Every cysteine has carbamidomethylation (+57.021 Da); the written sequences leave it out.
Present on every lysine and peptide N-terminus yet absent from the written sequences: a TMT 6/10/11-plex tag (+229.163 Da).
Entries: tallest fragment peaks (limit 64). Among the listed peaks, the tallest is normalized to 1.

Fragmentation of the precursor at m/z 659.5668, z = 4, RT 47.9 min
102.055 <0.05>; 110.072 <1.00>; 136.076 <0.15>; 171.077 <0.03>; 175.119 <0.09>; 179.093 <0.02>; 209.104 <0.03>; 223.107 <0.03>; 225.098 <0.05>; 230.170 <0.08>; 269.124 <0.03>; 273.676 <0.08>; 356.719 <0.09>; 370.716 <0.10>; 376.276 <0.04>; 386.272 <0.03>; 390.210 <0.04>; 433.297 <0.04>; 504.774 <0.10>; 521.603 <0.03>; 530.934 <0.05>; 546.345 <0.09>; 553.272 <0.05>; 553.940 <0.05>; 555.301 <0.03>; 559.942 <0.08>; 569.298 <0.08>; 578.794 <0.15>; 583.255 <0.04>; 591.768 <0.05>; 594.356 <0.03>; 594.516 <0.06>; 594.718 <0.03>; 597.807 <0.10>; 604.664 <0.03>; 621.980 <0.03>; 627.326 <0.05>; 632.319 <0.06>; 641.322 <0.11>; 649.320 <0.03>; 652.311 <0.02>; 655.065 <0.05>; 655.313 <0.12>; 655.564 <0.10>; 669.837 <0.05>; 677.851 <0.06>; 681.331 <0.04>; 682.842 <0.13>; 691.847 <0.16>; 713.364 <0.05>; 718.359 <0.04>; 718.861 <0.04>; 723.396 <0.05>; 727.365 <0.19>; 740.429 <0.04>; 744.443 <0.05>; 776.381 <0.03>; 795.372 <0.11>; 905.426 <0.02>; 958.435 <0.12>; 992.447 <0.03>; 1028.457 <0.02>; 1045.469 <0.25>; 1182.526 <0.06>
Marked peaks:
mz,ion
175.12,y1
390.21,y3
553.27,y4
681.33,y5
795.37,y6
958.44,y7
1045.47,y8
1182.53,y9
591.77,y9++
386.27,b1
740.43,b5
370.72,b5++
504.77,b8++
569.30,b9++
597.81,b10++
641.32,b11++
691.85,b12++
727.37,b13++
530.93,b14+++
559.94,b15+++
652.31,b17+++
583.26,y9-NH3++
594.36,b4-NH3
723.40,b5-NH3
632.32,b11-H2O++
682.84,b12-H2O++
718.36,b13-H2O++
655.07,prec-H2O++++
655.31,prec-NH3++++
209.10,int. AH
225.10,int. HS
269.12,int. PGN
102.06,immonium E
110.07,immonium H
136.08,immonium Y
230.17,intact tag
655.56,prec-NH3++++ 13C
718.86,b13-H2O++ 13C
Leading candidate: RPGAEPGNEGSTAHSYNQYSQR
Confidence: firm
Close rivals: none
Mods: only the fixed ones
Formula: C107[13C]4H168N35[15N]O39

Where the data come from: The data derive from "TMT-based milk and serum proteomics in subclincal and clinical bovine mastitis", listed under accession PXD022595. The sample comes from Bos taurus. Recorded for this sample: material: serum. Cleaved with trypsin. What were the spectra measured on? Q Exactive.